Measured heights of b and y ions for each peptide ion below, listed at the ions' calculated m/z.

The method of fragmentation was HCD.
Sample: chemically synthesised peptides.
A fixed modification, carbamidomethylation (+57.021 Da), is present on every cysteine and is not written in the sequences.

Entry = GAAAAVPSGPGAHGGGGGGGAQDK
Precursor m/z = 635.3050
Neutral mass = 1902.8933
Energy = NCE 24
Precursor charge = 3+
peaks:
200.103 -> 4.0 (b3+) | 271.140 -> 4.0 (b4+)
342.177 -> 12.0 (b5+) | 441.246 -> 13.0 (b6+)
611.782 -> 1.0 (y15++) | 640.292 -> 3.0 (y16++)
683.808 -> 2.0 (y17++) | 732.335 -> 100.0 (y18++)
781.869 -> 16.0 (y19++) | 817.388 -> 11.0 (y20++)
852.906 -> 3.0 (y21++)
//

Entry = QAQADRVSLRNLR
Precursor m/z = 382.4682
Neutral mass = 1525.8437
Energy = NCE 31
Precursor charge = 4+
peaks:
175.119 -> 38.9 (y1+) | 200.103 -> 9.3 (b2+)
288.203 -> 9.3 (y2+) | 336.219 -> 5.6 (y5++)
338.549 -> 46.3 (y8+++) | 376.891 -> 29.6 (y9+++)
379.735 -> 29.6 (y6++) | 400.570 -> 100.0 (y10+++)
402.246 -> 11.1 (y3+) | 429.269 -> 22.2 (y7++)
443.257 -> 68.5 (y11+++) | 451.585 -> 3.7 (b12+++)
466.936 -> 51.9 (y12+++)
//

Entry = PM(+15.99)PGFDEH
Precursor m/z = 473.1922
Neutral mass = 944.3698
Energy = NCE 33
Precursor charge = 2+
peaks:
156.077 -> 100.0 (y1+) | 245.095 -> 61.0 (b2+)
285.119 -> 16.0 (y2+) | 351.148 -> 11.0 (y6++)
399.170 -> 5.0 (b4+) | 400.146 -> 9.0 (y3+)
547.215 -> 9.0 (y4+) | 604.236 -> 15.0 (y5+)
701.289 -> 66.0 (y6+)
//

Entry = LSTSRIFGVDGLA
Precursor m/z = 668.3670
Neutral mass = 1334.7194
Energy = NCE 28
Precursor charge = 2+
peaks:
201.123 -> 10.0 (b2+) | 203.139 -> 18.0 (y2+)
260.160 -> 6.0 (y3+) | 375.187 -> 8.0 (y4+)
431.743 -> 2.0 (b8++) | 474.256 -> 2.0 (y5+)
481.277 -> 5.0 (b9++) | 531.277 -> 4.0 (y6+)
538.790 -> 9.0 (b10++) | 545.304 -> 10.0 (b5+)
567.301 -> 47.0 (b11++) | 623.843 -> 6.0 (b12++)
658.388 -> 15.0 (b6+) | 678.346 -> 4.0 (y7+)
805.457 -> 29.0 (b7+) | 862.478 -> 10.0 (b8+)
947.531 -> 2.0 (y9+) | 961.547 -> 41.0 (b9+)
1034.563 -> 7.0 (y10+) | 1076.573 -> 19.0 (b10+)
1133.595 -> 100.0 (b11+) | 1135.611 -> 8.0 (y11+)
1222.643 -> 3.0 (y12+) | 1246.679 -> 2.0 (b12+)
//

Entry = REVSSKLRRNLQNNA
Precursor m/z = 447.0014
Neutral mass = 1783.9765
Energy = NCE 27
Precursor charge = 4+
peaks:
204.098 -> 1.0 (y2+) | 286.151 -> 6.0 (b2+)
385.219 -> 4.0 (b3+) | 472.251 -> 1.0 (b4+)
489.955 -> 11.0 (b12+++) | 527.969 -> 81.0 (b13+++)
565.984 -> 100.0 (b14+++) | 613.857 -> 2.0 (y10++)
657.373 -> 2.0 (y11++)
//

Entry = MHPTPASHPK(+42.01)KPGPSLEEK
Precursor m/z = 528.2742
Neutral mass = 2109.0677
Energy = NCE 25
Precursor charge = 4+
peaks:
147.113 -> 1.0 (y1+) | 269.107 -> 51.0 (b2+)
276.155 -> 4.0 (y2+) | 430.198 -> 1.0 (b8++)
548.630 -> 16.0 (y15+++) | 582.312 -> 3.0 (y16+++)
612.314 -> 6.0 (b17+++) | 614.663 -> 100.0 (y17+++)
626.351 -> 11.0 (y11++) | 655.328 -> 2.0 (b18+++)
660.350 -> 3.0 (y18+++) | 822.441 -> 32.0 (y15++)
856.441 -> 1.0 (y8+) | 872.965 -> 2.0 (y16++)
//

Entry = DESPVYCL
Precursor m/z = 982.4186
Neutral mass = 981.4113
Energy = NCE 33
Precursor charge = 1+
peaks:
245.077 -> 34.0 (b2+) | 292.133 -> 95.0 (y2+)
332.109 -> 67.0 (b3+) | 429.162 -> 57.0 (b4+)
455.196 -> 89.0 (y3+) | 528.230 -> 71.0 (b5+)
651.317 -> 100.0 (y5+) | 691.293 -> 30.0 (b6+)
738.349 -> 13.0 (y6+)
//

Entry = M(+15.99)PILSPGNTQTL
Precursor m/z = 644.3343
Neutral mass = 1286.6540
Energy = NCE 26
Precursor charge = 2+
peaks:
132.102 -> 20.0 (y1+) | 233.150 -> 100.0 (y2+)
245.095 -> 19.0 (b2+) | 358.180 -> 30.0 (b3+)
361.208 -> 7.0 (y3+) | 462.256 -> 4.0 (y4+)
471.264 -> 31.0 (b4+) | 558.296 -> 56.0 (b5+)
712.370 -> 36.0 (b7+) | 730.373 -> 22.0 (y7+)
817.405 -> 10.0 (y8+) | 826.413 -> 44.0 (b8+)
927.460 -> 29.0 (b9+) | 1055.519 -> 54.0 (b10+)
1156.567 -> 13.0 (b11+)
//

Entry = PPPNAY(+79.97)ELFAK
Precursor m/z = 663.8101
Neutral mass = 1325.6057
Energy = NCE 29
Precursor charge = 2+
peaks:
147.113 -> 8.0 (y1+) | 195.113 -> 5.0 (b2+)
218.150 -> 10.0 (y2+) | 365.218 -> 4.0 (y3+)
406.208 -> 2.0 (b4+) | 477.246 -> 1.0 (b5+)
478.302 -> 2.0 (y4+) | 566.757 -> 24.0 (y9++)
615.284 -> 100.0 (y10++) | 720.275 -> 2.0 (b6+)
849.318 -> 7.0 (b7+) | 850.375 -> 2.0 (y6+)
921.412 -> 3.0 (y7+) | 962.402 -> 8.0 (b8+)
1035.455 -> 3.0 (y8+) | 1109.470 -> 6.0 (b9+)
1132.507 -> 21.0 (y9+) | 1180.507 -> 5.0 (b10+)
1229.560 -> 5.0 (y10+)
//

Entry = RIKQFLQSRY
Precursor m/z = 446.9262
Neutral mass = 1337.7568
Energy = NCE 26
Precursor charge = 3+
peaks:
182.081 -> 12.0 (y1+) | 263.677 -> 6.0 (b4++)
270.192 -> 9.0 (b2+) | 277.140 -> 2.0 (y4++)
333.682 -> 2.0 (y5++) | 337.211 -> 11.0 (b5++)
393.753 -> 6.0 (b6++) | 398.287 -> 24.0 (b3+)
407.216 -> 2.0 (y6++) | 425.214 -> 24.0 (y3+)
457.782 -> 3.0 (b7++) | 526.346 -> 15.0 (b4+)
553.273 -> 100.0 (y4+) | 579.349 -> 2.0 (b9++)
666.357 -> 47.0 (y5+) | 673.414 -> 10.0 (b5+)
786.498 -> 3.0 (b6+) | 813.425 -> 27.0 (y6+)
941.484 -> 2.0 (y7+)
//

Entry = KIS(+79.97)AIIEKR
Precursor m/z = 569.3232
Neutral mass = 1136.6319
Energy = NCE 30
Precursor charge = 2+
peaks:
175.119 -> 56.0 (y1+) | 242.186 -> 40.5 (b2+)
303.214 -> 100.0 (y2+) | 432.257 -> 20.2 (y3+)
448.734 -> 8.3 (y7++) | 545.341 -> 46.4 (y4+)
658.425 -> 26.2 (y5+) | 729.462 -> 46.4 (y6+)
835.432 -> 26.2 (b7+) | 896.460 -> 31.0 (y7+)
//

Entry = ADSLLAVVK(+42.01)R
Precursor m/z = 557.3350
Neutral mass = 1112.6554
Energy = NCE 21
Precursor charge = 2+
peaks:
175.119 -> 9.0 (y1+) | 187.071 -> 5.0 (b2+)
274.103 -> 12.0 (b3+) | 345.224 -> 14.0 (y2+)
364.245 -> 4.0 (y6++) | 387.187 -> 23.0 (b4+)
420.787 -> 2.0 (y7++) | 444.293 -> 42.0 (y3+)
464.303 -> 7.0 (y8++) | 500.271 -> 33.0 (b5+)
543.361 -> 51.0 (y4+) | 571.309 -> 20.0 (b6+)
614.398 -> 100.0 (y5+) | 670.377 -> 12.0 (b7+)
727.482 -> 46.0 (y6+) | 769.445 -> 3.0 (b8+)
840.567 -> 4.0 (y7+) | 927.599 -> 4.0 (y8+)
939.551 -> 3.0 (b9+)
//

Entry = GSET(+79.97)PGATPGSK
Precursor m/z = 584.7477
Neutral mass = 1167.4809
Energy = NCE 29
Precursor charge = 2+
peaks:
145.061 -> 9.0 (b2+) | 147.113 -> 6.0 (y1+)
234.145 -> 4.0 (y2+) | 274.103 -> 4.0 (b3+)
291.166 -> 7.0 (y3+) | 357.693 -> 16.0 (y8++)
388.219 -> 70.0 (y4+) | 489.267 -> 20.0 (y5+)
560.304 -> 3.0 (y6+) | 617.325 -> 19.0 (y7+)
714.378 -> 100.0 (y8+)
//